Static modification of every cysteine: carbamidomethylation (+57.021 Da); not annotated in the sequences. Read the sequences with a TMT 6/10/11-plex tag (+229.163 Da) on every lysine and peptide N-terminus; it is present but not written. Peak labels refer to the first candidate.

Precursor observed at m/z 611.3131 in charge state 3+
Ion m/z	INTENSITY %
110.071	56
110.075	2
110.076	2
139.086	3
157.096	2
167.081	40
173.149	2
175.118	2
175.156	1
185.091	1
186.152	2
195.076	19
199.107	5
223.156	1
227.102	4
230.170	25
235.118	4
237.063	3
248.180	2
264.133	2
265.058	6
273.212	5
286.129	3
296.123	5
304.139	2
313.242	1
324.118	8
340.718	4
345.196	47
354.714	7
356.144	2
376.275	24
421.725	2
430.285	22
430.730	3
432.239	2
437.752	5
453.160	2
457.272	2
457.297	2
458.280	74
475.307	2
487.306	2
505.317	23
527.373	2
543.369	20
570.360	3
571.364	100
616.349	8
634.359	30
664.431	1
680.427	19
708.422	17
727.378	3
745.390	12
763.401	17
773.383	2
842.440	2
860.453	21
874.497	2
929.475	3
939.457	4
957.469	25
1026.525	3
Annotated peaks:
110.07  imm H
199.11  internal-PE-CO
227.10  internal-PE
230.17  whole tag
235.12  internal-HP
237.06  internal-PS[Phospho]-CO
265.06  internal-PS[Phospho]
345.20  b1+
354.71  b4++
356.14  internal-PEE
376.28  y1+
421.73  y5-H2O++
430.29  a2+
430.73  y5++
437.75  b6-H3PO4++
458.28  b2+
487.31  y2-H2O+
505.32  y2+
543.37  a3+
571.36  b3+
616.35  y3-H2O+
634.36  y3+
680.43  a4+
708.42  b4+
745.39  y4-H2O+
763.40  y4+
842.44  y5-H2O+
860.45  y5+
874.50  b6-H3PO4+
929.48  y6-H3PO4+
1026.53  y7-H3PO4+
Suggested sequence: DLLHPS[Phospho]PEEEK
Probability correct: 99%
Close rivals: none close
Theoretical neutral mass: 1830.9170 Da | Intensity explained: 78% | Measured neutral mass: 1830.917 Da

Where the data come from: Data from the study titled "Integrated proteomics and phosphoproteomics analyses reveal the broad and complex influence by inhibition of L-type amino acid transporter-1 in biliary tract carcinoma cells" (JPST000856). The sample originates from Homo sapiens. The proteins were cleaved with trypsin. Note that the instrument was Q Exactive.